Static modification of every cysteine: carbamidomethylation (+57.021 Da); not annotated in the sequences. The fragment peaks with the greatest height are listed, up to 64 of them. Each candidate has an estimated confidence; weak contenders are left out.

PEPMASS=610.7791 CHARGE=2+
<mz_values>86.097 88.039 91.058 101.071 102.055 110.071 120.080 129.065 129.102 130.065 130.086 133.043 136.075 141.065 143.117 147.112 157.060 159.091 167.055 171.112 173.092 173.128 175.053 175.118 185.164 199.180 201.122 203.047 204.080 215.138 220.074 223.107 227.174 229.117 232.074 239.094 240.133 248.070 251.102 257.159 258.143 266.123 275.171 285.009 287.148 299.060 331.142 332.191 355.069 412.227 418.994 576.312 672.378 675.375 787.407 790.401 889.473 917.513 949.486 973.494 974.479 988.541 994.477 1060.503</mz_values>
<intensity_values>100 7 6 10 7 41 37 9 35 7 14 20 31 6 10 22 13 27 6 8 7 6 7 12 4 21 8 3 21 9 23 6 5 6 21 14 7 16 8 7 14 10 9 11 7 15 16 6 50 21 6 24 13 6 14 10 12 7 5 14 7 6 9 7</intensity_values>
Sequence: CSWDFLHQK
ID confidence: high
Elemental formula: C55H77N15O15S
Monoisotopic mass: 1219.5444 Da
Precursor error: -0.6 ppm
Matched intensity: 50%
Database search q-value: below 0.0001
From protein: SMP-LTD domain-containing protein (MEDL_28915, A0A8S3SA73)
Location: 713-721
Protein's organism: Mytilus edulis
Explained peaks:
y1 147.11
y2 275.17
y3 412.23
y5 672.38
y6 787.41
y7 973.49
y8 1060.50
b2 248.07
y1-H2O 129.10
y1-NH3 130.09
y2-H2O 257.16
y2-NH3 258.14
a1 133.04
a2 220.07
int. HQ 266.12
immonium L/I 86.10
immonium D 88.04
immonium Q 101.07
immonium H 110.07
immonium F 120.08
immonium W 159.09
Probably mixed in: CAVVDVPFGGAK (2+, m/z 610.31): b2 232.07, b3 331.14, y4 332.19, y6 576.31, y7 675.38, y8 790.40, y9 889.47, y10 988.54

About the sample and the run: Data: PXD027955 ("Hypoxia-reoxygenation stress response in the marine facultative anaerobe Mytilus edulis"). The sample material stems from Mytilus edulis. Proteins were subjected to digestion with trypsin. Spectra from Q Exactive.